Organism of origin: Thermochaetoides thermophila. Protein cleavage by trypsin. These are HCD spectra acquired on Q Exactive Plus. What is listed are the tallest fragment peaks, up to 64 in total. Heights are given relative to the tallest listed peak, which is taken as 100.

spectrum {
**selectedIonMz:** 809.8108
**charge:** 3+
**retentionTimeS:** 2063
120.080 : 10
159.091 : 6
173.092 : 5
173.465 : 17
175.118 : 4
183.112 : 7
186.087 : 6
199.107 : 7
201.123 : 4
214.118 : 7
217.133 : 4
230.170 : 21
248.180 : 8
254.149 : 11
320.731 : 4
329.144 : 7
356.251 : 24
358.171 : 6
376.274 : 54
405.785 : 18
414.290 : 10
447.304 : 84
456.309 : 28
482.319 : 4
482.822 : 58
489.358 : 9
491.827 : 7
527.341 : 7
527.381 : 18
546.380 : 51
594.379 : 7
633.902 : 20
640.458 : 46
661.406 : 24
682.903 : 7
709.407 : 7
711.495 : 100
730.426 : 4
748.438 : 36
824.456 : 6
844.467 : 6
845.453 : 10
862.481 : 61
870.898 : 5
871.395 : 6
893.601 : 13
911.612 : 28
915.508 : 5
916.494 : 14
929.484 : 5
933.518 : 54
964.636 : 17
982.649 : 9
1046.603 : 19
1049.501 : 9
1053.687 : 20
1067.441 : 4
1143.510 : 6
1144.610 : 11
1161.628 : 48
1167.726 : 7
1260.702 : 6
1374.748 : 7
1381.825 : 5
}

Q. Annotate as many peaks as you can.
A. 376.274 is y1 +K(+229.16), 489.358 is y2 +L, 546.380 is y3 +G, 661.406 is y4 +D, 748.438 is y5 +S, 862.481 is y6 +N, 933.518 is y7 +A, 1046.603 is y8 +L, 1161.628 is y9 +D, 1260.702 is y10 +V, 1374.748 is y11 +N, 414.290 is b2 +(+229.16)-AI, 640.458 is b4 +IL, 711.495 is b5 +A, 911.612 is b7 +VT, 982.649 is b8 +A, 1053.687 is b9 +A, 1167.726 is b10 +N, 1381.825 is b12 +VD, 730.426 is y5-H2O, 844.467 is y6-H2O, 845.453 is y6-NH3, 915.508 is y7-H2O, 916.494 is y7-NH3, 1144.610 is y9-NH3, 893.601 is b7-H2O, 964.636 is b8-H2O, 173.092 is int(TA), 183.112 is int(VT-H2O), 186.087 is int(AN), 201.123 is int(VT), 214.118 is int(NV), 329.144 is int(NVD), 358.171 is int(TAAN), 230.170 is intact tag

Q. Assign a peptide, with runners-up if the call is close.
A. (+229.16)-AIILAVTAANVDLANSDGLK(+229.16)
Estimated confidence: secure

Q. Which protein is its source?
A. Vacuolar protein sorting-associated protein 1 (CTHT_0061810, G0SFF0, Chaetomium thermophilum), residues 203 to 222.

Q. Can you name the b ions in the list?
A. b2, b4, b5, b7, b8, b9, b10 and b12.